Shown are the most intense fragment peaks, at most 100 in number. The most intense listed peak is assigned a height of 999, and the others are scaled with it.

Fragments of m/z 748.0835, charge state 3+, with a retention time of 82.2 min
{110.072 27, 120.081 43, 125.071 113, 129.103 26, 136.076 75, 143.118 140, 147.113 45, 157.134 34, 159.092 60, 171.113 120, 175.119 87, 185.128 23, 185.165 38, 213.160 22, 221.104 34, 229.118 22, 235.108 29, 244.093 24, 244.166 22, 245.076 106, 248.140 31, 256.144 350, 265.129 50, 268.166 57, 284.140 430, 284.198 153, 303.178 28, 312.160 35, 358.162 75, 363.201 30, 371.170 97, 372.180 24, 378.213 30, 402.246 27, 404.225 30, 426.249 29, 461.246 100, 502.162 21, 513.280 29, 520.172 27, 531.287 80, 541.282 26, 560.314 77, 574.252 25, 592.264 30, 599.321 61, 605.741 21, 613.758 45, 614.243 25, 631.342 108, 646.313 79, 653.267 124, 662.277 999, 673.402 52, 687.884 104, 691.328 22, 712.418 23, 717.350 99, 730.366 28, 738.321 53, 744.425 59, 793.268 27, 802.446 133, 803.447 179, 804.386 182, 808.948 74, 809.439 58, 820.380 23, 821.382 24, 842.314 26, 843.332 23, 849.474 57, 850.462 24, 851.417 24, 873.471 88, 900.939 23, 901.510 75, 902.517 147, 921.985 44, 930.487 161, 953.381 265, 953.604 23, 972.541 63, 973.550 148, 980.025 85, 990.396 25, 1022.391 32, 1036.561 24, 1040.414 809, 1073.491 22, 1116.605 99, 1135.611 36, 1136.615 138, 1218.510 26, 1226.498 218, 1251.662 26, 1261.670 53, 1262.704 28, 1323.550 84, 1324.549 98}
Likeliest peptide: GLLVNEEILGNQIHLHVTSR
Assignment confidence: almost certain
Monoisotopic mass: 2241.2230 Da | Cleavages seen: 13 of 19 | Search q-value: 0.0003 | Source protein: Translation initiation factor eIF2B subunit epsilon (Eif2b5, Q64350) | Position in protein: 270-289 | Protein's organism: Rattus norvegicus | Residues the ladder does not order: G1-L2, G10-I13, H16-V17, T18-S19
Ion assignments:
110.072  H immonium
143.118  a2
171.113  b2
175.119  y1
284.198  b3
363.201  y3
599.321  y5
631.342  y11(2+)
687.884  y12(2+)
712.418  y6
744.425  y13(2+)
808.948  y14(2+)
849.474  y7
850.462  b8-H2O
873.471  y15(2+)
921.985  y16-NH3(2+)
930.487  y16(2+)
980.025  y17(2+)
1036.561  y18(2+)
1135.611  b11-NH3
1261.670  y11
Apparently also in the isolation window: GLPWSC[Methylthio]SADEVQR (2+, m/z 747.33): b3 268.166, y2 303.178, y3 402.246, y4 531.287, y5 646.313, y6 717.350, y7 804.386, y8 953.381, y9 1040.414, y10 1226.498, y11 1323.550

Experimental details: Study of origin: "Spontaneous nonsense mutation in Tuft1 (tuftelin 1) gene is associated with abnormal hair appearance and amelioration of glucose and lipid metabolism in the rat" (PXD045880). Organism(s): Rattus norvegicus. Experimental condition: strain: BXH6 recombinant inbred; material: liver; genotype: Tuft1 nonsense mutant. The digestion used trypsin. Instrument = Orbitrap Exploris 480; fragmentation = HCD.